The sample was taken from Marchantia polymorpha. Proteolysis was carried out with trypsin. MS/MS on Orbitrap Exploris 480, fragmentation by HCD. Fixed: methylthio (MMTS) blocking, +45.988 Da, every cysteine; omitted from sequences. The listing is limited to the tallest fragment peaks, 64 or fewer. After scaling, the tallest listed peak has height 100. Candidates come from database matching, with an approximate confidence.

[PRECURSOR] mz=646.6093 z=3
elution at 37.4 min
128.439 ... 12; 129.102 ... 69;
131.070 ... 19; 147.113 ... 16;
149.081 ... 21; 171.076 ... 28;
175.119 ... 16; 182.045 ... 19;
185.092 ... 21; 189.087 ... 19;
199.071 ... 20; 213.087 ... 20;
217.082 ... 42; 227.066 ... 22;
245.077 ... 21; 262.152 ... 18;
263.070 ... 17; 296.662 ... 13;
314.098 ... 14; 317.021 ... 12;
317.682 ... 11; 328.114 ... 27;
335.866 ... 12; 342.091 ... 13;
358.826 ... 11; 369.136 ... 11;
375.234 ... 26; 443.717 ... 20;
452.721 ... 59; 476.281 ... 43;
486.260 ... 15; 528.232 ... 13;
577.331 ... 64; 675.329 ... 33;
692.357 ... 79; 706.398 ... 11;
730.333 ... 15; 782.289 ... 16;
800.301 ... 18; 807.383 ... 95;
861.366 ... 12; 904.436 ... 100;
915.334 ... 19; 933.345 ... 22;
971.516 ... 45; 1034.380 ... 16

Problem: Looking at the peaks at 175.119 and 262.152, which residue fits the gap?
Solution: Peak-to-peak difference 87.033; matches serine (S), residue mass 87.032.

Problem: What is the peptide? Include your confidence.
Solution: {"EDDNKTDDTPDDTTLSR": 0.99}

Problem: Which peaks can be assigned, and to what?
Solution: {"175.12": "y1", "262.15": "y2", "375.23": "y3", "476.28": "y4", "577.33": "y5", "692.36": "y6", "807.38": "y7", "904.44": "y8", "452.72": "y8^2", "245.08": "b2", "933.35": "b8", "1034.38": "b9", "675.33": "y6-NH3", "443.72": "y8-H2O^2", "227.07": "b2-H2O", "342.09": "b3-H2O", "800.30": "b7-H2O", "915.33": "b8-H2O", "217.08": "a2", "185.09": "int PD-CO", "213.09": "int PD", "328.11": "int PDD"}

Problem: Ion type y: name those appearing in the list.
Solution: y1, y2, y3, y4, y5, y6, y7 and y8.

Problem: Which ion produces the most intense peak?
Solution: That peak, m/z 904.436, is y8: the last 8 residues (PDDTTLSR), charge 1+.

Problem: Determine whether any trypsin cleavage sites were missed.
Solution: 1 skipped, after K5.

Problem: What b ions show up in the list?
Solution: b2, b8 and b9.